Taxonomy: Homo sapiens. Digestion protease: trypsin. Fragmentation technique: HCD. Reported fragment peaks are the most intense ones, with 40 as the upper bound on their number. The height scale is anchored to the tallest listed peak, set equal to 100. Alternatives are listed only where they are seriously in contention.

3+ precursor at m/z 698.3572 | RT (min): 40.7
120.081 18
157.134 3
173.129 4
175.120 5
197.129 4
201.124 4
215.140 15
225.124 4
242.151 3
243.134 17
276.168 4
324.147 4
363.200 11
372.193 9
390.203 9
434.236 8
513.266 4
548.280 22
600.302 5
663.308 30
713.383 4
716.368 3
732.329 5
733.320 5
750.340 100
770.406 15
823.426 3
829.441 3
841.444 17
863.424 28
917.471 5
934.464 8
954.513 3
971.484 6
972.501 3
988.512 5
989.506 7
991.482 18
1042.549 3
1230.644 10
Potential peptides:
* EIFPKDTASLGAISDNASTR 0.99
Modifications: none
Monoisotopic mass: 2092.0437 Da
Matched intensity: 83%
Bond coverage: 13 of 19
From protein: E3 ubiquitin-protein ligase RNF19B (RNF19B, Q6ZMZ0)
Location: 548-567
Organism: Homo sapiens
Residues whose order the peaks leave open: E1-I2, P4-S9
Peak labels: {"175.120": "y1", "276.168": "y2", "363.200": "y3", "434.236": "y4", "548.280": "y5", "663.308": "y6", "750.340": "y7", "863.424": "y8", "934.464": "y9", "991.482": "y10", "243.134": "b2", "390.203": "b3", "989.506": "b9", "1230.644": "b12", "732.329": "y7-H2O", "733.320": "y7-NH3", "225.124": "b2-H2O", "372.193": "b3-H2O", "971.484": "b9-H2O", "215.140": "a2", "173.129": "internal SL-CO", "201.124": "internal SL", "242.151": "internal LGA", "513.266": "internal PKDTA", "600.302": "internal PKDTAS", "120.081": "immonium F"}